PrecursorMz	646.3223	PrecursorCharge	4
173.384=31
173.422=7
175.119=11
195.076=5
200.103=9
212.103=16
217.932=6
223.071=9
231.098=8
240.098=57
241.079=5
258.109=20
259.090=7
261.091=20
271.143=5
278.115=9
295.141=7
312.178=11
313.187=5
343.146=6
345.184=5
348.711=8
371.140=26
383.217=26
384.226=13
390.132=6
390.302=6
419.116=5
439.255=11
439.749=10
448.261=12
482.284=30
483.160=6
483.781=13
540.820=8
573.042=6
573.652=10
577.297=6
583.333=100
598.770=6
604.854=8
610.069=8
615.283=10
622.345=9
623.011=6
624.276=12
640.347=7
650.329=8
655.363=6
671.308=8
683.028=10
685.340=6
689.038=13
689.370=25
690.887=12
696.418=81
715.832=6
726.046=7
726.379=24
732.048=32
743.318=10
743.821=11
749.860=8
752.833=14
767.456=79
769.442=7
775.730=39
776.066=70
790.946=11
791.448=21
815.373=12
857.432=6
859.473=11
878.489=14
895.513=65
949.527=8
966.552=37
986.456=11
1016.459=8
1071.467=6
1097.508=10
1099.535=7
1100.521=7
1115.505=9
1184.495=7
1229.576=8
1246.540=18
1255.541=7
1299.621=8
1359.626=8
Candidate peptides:
1. EQMEEAFHSLATELAQALTVAHR | very high
Mods: none | Chemical formula: C111H176N32O37S | Theoretical neutral mass: 2581.2595 Da | Bonds covered: 17 of 22 | Protein's organism: Ferrimicrobium acidiphilum | Observed mass: 2581.260 Da
Peaks accounted for:
  583.333 y5+
  696.418 y6+
  767.456 y7+
  776.066 y21+++ iso1
  895.513 y8+
  240.098 b2-H2O+
  775.730 y21+++
  966.552 y9+
  732.048 y20+++
  482.284 y4+
  383.217 y3+
  371.140 b3-H2O+
  689.370 y19+++ iso1
  791.448 y15++ iso1
  261.091 int(ME)
  258.109 b2+
  878.489 y8-NH3+
  689.038 y19+++
  384.226 y7++
  483.781 y9++
  448.261 y8++
  690.887 y13++
  743.821 b13-NH3++
  439.255 y8-H2O++
  312.178 y2+
  790.946 y15++
  859.473 y16++
  175.119 y1+
  743.318 b13-H2O++
  439.749 y8-NH3++
  622.345 y17+++
  200.103 int(AQ)
  949.527 y9-NH3+
  231.098 int(TE)
  348.711 y6++
  1255.541 b11-H2O+
  1184.495 b10-H2O+
  655.363 y12++
  390.132 int(MEE)
  313.187 int(LAQ)
  241.079 b2-NH3+
  271.143 int(AQA)

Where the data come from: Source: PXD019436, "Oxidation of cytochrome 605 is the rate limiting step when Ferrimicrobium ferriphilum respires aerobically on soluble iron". Biological source: Ferrimicrobium acidiphilum DSM 19497. The sample: strain: DSM 19497; material: cells. Digestion: trypsin. Acquisition details: instrument Orbitrap Fusion, fragmentation HCD.